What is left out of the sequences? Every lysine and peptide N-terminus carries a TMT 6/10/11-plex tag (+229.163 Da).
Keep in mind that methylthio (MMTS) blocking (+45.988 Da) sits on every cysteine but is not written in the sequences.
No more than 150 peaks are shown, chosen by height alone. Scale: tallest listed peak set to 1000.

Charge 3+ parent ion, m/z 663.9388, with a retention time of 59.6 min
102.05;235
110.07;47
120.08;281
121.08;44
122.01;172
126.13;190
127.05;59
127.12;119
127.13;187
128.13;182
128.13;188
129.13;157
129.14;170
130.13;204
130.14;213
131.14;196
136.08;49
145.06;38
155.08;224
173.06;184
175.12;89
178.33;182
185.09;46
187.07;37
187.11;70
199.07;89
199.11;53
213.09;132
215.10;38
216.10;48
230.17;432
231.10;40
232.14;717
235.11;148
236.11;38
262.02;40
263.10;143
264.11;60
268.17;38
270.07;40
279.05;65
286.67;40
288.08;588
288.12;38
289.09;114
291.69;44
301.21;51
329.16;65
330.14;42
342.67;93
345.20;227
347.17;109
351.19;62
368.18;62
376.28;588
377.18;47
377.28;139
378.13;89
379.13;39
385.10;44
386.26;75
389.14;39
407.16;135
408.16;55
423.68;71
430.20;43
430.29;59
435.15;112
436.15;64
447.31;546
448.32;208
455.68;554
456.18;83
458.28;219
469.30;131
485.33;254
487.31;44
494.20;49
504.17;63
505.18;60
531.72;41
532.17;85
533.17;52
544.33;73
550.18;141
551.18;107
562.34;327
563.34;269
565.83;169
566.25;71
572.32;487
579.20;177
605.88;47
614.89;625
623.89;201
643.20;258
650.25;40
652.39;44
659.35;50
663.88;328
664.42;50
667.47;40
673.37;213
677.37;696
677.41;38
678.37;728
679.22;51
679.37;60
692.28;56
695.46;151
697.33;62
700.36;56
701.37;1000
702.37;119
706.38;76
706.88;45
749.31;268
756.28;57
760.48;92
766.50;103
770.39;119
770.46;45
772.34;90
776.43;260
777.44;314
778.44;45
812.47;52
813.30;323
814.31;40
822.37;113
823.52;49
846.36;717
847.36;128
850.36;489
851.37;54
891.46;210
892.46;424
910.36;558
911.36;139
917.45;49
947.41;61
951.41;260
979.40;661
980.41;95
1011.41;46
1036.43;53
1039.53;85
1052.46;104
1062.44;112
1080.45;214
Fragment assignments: {"175.12": "y1 +R", "232.14": "y2 +G", "347.17": "y3 +N[Deamidated]", "494.20": "y4 +M[Oxidation]", "643.20": "y5 +C", "756.28": "y6 +I", "813.30": "y7 +G", "407.16": "y7^2+", "910.36": "y8 +P", "455.68": "y8^2+", "1011.41": "y9 +T", "345.20": "b1 +D", "458.28": "b2 +I", "572.32": "b3 +N", "701.37": "b4 +E", "850.36": "b5 +C", "979.40": "b6 +E", "1080.45": "b7 +T", "329.16": "y3-18", "330.14": "y3-17", "430.20": "y4-64", "579.20": "y5-64", "692.28": "y6-64", "749.31": "y7-64", "846.36": "y8-64", "423.68": "y8-64^2+", "947.41": "y9-64", "1062.44": "b7-18", "430.29": "a2", "544.33": "a3", "673.37": "a4", "822.37": "a5", "951.41": "a6", "1052.46": "a7", "268.17": "int PGI", "679.22": "int PGICM[Oxidation]N[Deamidated]", "102.05": "immonium E", "230.17": "intact tag", "126.13": "tag reporter", "127.12": "tag reporter", "127.13": "tag reporter", "128.13": "tag reporter", "128.13": "tag reporter", "129.13": "tag reporter", "129.14": "tag reporter", "130.13": "tag reporter", "130.14": "tag reporter", "131.14": "tag reporter", "456.18": "y8^2+ isotope", "702.37": "b4 isotope", "814.31": "y7 isotope", "847.36": "y8-64 isotope", "851.37": "b5 isotope", "911.36": "y8 isotope", "980.41": "b6 isotope"}
Best candidate: DINECETPGICM[Oxidation]N[Deamidated]GR
How sure: confident
Calculated monoisotopic mass: 1988.7973 Da
Matched intensity: 48%
Bond coverage: 14 of 14
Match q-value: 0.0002
Source protein: Fibrillin-1 (Fbn1, Q61554)

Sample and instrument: The analysed material came from Mus musculus. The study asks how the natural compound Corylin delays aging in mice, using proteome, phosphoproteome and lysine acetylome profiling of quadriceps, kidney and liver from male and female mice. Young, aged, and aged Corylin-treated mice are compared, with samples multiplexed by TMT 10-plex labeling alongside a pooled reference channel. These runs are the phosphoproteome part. Sample conditions: strain: C57BL/6J; material: quadriceps muscle; extract: TiO2 phosphopeptide enrichment (acetyl-lysine flow-through); sex: female; mixed groups: young, aged, aged + Corylin, pooled reference. Proteins were subjected to digestion with trypsin. The peptides were measured on Orbitrap Fusion Lumos.